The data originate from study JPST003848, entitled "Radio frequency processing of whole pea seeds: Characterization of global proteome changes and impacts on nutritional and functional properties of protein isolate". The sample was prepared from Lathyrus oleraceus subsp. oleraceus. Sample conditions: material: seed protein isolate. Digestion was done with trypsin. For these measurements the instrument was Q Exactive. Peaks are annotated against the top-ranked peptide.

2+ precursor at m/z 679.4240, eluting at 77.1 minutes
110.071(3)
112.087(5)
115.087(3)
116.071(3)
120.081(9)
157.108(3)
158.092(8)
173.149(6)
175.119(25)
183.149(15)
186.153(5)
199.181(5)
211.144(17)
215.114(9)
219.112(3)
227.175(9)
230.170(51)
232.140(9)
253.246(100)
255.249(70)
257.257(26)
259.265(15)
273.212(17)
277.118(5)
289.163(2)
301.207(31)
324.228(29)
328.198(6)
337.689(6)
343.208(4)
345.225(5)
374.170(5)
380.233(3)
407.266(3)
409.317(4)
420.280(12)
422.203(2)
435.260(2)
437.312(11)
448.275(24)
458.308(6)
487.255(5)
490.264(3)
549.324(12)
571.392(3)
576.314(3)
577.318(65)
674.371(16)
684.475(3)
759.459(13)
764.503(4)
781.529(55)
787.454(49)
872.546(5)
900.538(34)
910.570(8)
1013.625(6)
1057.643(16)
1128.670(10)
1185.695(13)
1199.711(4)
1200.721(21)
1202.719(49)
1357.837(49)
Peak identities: 175.119 y1 +R | 232.140 y2 +G | 345.225 y3 +L | 458.308 y4 +L | 571.392 y5 +L | 684.475 y6 +I | 781.529 y7 +P | 910.570 y8 +E | 1057.643 y9 +F | 301.207 b1 +[+229.1629]-A | 448.275 b2 +F | 577.318 b3 +E | 674.371 b4 +P | 787.454 b5 +I | 900.538 b6 +L | 1013.625 b7 +L | 157.108 y1-H2O | 158.092 y1-NH3 | 215.114 y2-NH3 | 328.198 y3-NH3 | 764.503 y7-NH3 | 273.212 a1 | 420.280 a2 | 549.324 a3 | 759.459 a5 | 872.546 a6 | 1357.837 precursor | 183.149 internal PI-CO | 199.181 internal IL-CO | 211.144 internal PI | 227.175 internal IL | 277.118 internal FE | 324.228 internal PIL | 374.170 internal FEP | 437.312 internal PILL | 487.255 internal FEPI | 112.087 immonium R-NH3 | 120.081 immonium F | 230.170 intact tag
Proposed peptide: [+229.1629]-AFEPILLLGR, high
Chemical formula: C62[13C]4H109N14[15N]O15 | Precursor mass error: +0.2 ppm | Cleavages seen: 9 of 9 | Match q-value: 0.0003 | Protein match: 40S ribosomal protein S16 (KIW84_070199, A0A9D4VFD8) | Protein's organism: Pisum sativum | Observed mass: 1356.833 Da